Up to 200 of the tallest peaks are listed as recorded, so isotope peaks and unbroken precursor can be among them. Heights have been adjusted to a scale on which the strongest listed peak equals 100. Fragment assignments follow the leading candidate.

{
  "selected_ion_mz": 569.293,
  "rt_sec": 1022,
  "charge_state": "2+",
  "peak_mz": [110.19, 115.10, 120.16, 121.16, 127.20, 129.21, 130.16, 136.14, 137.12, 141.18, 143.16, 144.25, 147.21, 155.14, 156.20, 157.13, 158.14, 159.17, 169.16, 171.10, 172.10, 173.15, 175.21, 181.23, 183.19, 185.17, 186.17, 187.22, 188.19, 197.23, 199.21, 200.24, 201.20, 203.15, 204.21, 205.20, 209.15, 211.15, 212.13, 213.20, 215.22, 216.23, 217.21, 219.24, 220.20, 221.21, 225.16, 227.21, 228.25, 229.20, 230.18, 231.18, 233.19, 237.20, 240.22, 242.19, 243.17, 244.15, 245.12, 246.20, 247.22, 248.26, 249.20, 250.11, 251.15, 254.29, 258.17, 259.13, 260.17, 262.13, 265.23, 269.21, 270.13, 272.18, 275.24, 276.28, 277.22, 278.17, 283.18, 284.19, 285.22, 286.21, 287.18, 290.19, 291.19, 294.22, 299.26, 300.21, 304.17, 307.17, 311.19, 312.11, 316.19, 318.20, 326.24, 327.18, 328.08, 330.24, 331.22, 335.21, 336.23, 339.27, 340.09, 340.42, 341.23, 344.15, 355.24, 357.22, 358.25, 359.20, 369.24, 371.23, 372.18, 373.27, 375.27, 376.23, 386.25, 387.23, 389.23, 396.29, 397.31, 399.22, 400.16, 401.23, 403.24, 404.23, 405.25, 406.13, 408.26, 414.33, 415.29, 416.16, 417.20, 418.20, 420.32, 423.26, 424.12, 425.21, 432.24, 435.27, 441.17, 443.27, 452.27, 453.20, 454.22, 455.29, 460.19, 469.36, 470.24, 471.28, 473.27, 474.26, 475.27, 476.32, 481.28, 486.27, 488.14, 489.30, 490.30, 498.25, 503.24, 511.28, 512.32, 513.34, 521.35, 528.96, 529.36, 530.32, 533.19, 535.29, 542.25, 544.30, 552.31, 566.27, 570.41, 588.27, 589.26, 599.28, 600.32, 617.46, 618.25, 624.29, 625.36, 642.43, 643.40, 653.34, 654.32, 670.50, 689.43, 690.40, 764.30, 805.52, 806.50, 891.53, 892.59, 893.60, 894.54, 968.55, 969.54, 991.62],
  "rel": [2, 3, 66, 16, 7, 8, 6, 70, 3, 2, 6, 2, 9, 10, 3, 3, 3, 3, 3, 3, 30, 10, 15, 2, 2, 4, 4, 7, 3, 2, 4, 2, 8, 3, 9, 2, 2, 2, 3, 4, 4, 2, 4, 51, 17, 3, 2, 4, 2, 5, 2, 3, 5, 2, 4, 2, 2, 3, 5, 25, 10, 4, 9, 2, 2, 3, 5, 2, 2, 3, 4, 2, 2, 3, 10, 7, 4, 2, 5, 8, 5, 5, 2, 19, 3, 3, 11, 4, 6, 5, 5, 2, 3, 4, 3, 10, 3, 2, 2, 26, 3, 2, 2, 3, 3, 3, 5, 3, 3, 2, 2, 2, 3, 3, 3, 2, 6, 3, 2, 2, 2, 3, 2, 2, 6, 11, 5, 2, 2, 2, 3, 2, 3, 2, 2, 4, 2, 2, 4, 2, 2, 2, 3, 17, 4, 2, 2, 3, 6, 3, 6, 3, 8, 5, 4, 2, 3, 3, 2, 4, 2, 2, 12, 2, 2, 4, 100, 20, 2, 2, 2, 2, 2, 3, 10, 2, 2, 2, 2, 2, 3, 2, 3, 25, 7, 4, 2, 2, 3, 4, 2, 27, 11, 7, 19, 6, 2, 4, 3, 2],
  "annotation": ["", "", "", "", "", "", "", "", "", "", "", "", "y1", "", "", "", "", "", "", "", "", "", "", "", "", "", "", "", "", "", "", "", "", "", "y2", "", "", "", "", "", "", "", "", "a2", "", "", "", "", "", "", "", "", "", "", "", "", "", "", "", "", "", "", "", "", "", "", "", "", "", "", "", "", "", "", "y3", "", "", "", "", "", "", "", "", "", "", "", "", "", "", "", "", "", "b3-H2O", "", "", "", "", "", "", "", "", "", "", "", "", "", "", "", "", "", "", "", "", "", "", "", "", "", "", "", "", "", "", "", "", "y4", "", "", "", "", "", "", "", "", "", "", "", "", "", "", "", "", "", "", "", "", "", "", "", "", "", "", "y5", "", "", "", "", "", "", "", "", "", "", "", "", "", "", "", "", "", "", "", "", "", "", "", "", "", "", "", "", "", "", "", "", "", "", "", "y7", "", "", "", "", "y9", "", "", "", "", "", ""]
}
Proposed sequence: FVSDTLAEAGK 99%
Backbone bonds with an ion: 7 of 10
Protein: Zinc finger RNA-binding protein isoform X1 (552046, A0A7M7GMW9)
Species: Apis mellifera
Precursor neutral mass: 1136.571 Da
Residues whose order the peaks leave open: F1-V2, S3-D4, T5-L6

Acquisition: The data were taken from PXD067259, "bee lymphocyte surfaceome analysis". This one is from Apis mellifera. The digest was prepared with trypsin. The instrument was Orbitrap Exploris 240, and the fragmentation method was HCD. Fragment masses are of low resolution, good to about 0.5 m/z.